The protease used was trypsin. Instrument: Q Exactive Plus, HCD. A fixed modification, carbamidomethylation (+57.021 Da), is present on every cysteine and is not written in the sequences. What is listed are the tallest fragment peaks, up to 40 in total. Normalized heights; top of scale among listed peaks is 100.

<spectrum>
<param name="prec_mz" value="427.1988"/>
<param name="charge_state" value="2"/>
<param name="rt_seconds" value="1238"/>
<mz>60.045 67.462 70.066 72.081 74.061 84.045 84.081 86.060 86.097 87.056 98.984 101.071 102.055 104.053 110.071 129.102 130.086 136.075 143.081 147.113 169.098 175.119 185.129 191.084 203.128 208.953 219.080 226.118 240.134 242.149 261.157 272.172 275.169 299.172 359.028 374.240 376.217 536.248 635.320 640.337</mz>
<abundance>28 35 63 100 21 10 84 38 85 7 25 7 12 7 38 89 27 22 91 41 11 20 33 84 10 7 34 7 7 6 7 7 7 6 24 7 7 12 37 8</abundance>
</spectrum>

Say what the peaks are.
[(60.045, "a(1)"), (72.081, "Imm-V"), (74.061, "Imm-T"), (84.045, "Imm-Q-NH3"), (84.081, "Imm-K-NH3"), (101.071, "Imm-Q"), (104.053, "Imm-M"), (129.102, "y(1)-H2O"), (130.086, "y(1)-NH3"), (147.113, "y(1)"), (191.084, "a(2)"), (219.080, "b(2)"), (275.169, "y(2)"), (376.217, "y(3)"), (536.248, "y(4)"), (635.320, "y(5)")]

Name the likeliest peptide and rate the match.
SMVCTQK [99%]

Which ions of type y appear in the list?
y1, y2, y3, y4 and y5.

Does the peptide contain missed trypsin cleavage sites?
None present.

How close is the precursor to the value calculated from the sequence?
Compared with the calculated m/z (427.1990), the error amounts to -0.4 ppm.